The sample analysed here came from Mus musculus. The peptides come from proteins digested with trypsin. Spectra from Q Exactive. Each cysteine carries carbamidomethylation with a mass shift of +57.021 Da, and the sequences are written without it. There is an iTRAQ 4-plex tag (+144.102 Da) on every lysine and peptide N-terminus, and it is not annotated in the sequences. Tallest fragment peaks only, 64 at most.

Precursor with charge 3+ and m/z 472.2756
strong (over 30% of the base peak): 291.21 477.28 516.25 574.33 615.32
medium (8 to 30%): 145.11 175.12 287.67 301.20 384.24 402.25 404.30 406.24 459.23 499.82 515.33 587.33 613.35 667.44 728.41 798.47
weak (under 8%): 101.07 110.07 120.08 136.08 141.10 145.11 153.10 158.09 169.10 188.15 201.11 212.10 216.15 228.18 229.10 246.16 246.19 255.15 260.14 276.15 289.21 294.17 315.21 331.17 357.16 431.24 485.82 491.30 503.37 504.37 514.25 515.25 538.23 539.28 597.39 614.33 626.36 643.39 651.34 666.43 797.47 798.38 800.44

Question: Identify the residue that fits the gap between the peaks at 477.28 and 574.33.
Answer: That is a gap of 97.05, so it matches proline (P) (residue mass 97.05).

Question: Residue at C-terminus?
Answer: K = lysine.

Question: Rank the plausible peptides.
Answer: DAQGVLIPADK
Reliability: 0.99

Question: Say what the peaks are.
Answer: 291.21 = y1, 406.24 = y2, 477.28 = y3, 574.33 = y4, 287.67 = y4^2, 260.14 = b1, 331.17 = b2, 459.23 = b3, 516.25 = b4, 615.32 = b5, 728.41 = b6, 431.24 = a3, 587.33 = a5, 141.10 = int(PA-28), 169.10 = int(PA), 101.07 = imm(Q), 145.11 = cleaved tag

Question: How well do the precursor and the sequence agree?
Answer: Theoretical m/z 472.2763; mass error -1.5 ppm.

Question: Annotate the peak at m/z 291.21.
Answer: For m/z 291.21, the assignment is y1: the last residue (K), charge 1+.

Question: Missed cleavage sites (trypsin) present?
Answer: Zero.